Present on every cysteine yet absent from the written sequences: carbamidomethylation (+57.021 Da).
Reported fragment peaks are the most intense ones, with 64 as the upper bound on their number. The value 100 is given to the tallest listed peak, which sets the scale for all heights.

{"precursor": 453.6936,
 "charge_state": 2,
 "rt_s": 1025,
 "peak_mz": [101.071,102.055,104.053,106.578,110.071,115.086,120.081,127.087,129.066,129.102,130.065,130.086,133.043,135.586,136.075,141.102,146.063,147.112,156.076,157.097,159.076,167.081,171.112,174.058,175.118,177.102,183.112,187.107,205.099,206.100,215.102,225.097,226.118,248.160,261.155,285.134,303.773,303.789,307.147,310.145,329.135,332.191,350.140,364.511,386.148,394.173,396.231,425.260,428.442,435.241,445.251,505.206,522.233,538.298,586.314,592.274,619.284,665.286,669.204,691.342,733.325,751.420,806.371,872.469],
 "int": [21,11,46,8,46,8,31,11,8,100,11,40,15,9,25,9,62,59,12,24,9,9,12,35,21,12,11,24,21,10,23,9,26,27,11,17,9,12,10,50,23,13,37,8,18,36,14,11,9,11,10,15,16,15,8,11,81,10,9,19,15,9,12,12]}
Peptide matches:
1. [Acetyl]-MNPQCSK, probability 99%
Modified residues: acetylation on the N-terminus | Elemental formula: C35H59N11O13S2 | Theoretical neutral mass: 905.3735 Da | Mass error: -1.0 ppm | Intensity explained: 46% | Backbone bonds with an ion: 5 of 6 | Observed mass: 905.373 Da | Order not shown by the fragments: C5-S6
Annotated peaks: 129.10 y1-H2O+ | 619.28 y5+ | 146.06 a1+ | 147.11 y1+ | 310.15 y5++ | 104.05 imm(M) | 130.09 y1-NH3+ | 394.17 y3+ | 174.06 b1+ | 101.07 imm(Q) | 386.15 int PQC | 522.23 y4+ | 505.21 y4-NH3+ | 733.33 y6+ | 133.04 imm(C(cam))

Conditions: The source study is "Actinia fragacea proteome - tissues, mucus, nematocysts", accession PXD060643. Biological source: Actinia fragacea. Sample conditions: extract: SDT buffer protein extract, trypsin digest. Protease: trypsin. Tandem mass spectra were obtained on Q Exactive HF by means of HCD fragmentation.